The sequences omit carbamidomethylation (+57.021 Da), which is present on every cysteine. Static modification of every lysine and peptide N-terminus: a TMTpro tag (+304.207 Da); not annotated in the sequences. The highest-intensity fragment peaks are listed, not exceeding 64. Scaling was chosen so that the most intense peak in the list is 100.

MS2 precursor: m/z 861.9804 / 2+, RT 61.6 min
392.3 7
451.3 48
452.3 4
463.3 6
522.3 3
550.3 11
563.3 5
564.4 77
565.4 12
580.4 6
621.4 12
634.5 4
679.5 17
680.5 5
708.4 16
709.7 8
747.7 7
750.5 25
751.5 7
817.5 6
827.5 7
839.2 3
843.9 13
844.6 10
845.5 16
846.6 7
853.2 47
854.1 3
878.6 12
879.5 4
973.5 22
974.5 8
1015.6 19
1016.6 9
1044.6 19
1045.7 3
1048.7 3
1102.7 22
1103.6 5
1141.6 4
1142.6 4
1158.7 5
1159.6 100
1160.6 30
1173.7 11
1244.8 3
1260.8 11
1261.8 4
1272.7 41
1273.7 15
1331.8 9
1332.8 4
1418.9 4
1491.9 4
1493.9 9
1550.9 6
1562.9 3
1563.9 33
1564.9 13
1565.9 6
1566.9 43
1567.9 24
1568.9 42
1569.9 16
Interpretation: SASASHQADIK (confidence 99%)
Mods: only the fixed ones
Formula: C61[13C]14H125N17[15N]4O24
Calculated monoisotopic mass: 1721.9557 Da
Error: -5.5 ppm
Share of listed intensity explained: 71%
Bonds covered: 10 of 10
From protein: Delta(14)-sterol reductase LBR (LBR, Q14739)
Organism: Homo sapiens
Observed mass: 1721.946 Da
Residues whose order the peaks leave open: none
Peak labels: 392.3 is b1+ | 451.3 is y1+ | 452.3 is y1+ M+1 | 463.3 is b2+ | 522.3 is a3+ | 550.3 is b3+ | 564.4 is y2+ | 565.4 is y2+ M+1 | 621.4 is b4+ | 679.5 is y3+ | 708.4 is b5+ | 750.5 is y4+ | 751.5 is y4+ M+1 | 817.5 is a6+ | 827.5 is b6-H2O+ | 845.5 is b6+ | 846.6 is b6+ M+1 | 853.2 is precursor-H2O++ | 878.6 is y5+ | 879.5 is y5+ M+1 | 973.5 is b7+ | 974.5 is b7+ M+1 | 1015.6 is y6+ | 1016.6 is y6+ M+1 | 1044.6 is b8+ | 1045.7 is b8+ M+1 | 1102.7 is y7+ | 1103.6 is y7+ M+1 | 1141.6 is b9-H2O+ | 1159.6 is b9+ | 1160.6 is b9+ M+1 | 1173.7 is y8+ | 1244.8 is a10+ | 1260.8 is y9+ | 1261.8 is y9+ M+1 | 1272.7 is b10+ | 1273.7 is b10+ M+1 | 1331.8 is y10+ | 1332.8 is y10+ M+1

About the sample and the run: Organism(s): Homo sapiens. The proteins were cleaved with trypsin. These are CID spectra acquired on Orbitrap Fusion. Fragment tolerance: 0.5 m/z.